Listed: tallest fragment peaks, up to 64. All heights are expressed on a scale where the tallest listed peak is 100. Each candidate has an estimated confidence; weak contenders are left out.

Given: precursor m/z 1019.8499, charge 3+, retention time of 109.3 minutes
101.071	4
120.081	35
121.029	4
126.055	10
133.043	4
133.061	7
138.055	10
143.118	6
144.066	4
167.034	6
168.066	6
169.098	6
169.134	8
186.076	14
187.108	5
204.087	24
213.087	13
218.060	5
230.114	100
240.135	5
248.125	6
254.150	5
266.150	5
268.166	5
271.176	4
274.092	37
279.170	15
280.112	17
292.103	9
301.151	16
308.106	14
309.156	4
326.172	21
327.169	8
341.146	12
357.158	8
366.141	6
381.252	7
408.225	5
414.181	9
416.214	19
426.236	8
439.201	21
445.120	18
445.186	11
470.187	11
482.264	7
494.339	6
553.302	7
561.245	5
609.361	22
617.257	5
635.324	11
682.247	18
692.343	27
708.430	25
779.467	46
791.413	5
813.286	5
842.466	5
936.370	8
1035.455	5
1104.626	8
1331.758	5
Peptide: (cam)-LPIIDVAPLDVGAPDQEFGFDVGPVC(cam)FL, tentative
Matched peaks: b7 779.467; imm. F 120.081; y6 692.343; b6 708.430; b5 609.361; int(PLD) 326.172; y3 439.201; y2 279.170; int(PDQ) 341.146; int(PDQE) 470.187; y5 635.324; int(GPVC(cam)) 414.181; b10 1104.626; int(PVC(cam)) 357.158; int(PLDVGA) 553.302; b3 381.252; int(PLDVG) 482.264; a1 143.118; b4 494.339; y7 791.413; b2 268.166; int(PDQEF) 617.257; b13 1331.758; int(VGP) 254.150; imm. C(cam) 133.043; imm. Q 101.071

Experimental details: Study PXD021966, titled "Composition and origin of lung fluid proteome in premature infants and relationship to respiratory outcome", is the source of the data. Sample from Homo sapiens. Conditions of this sample: material: blood plasma; clinical group: intubated premature infant with lung injury. Proteins were proteolysed with trypsin. Run on Q Exactive, fragmented with HCD.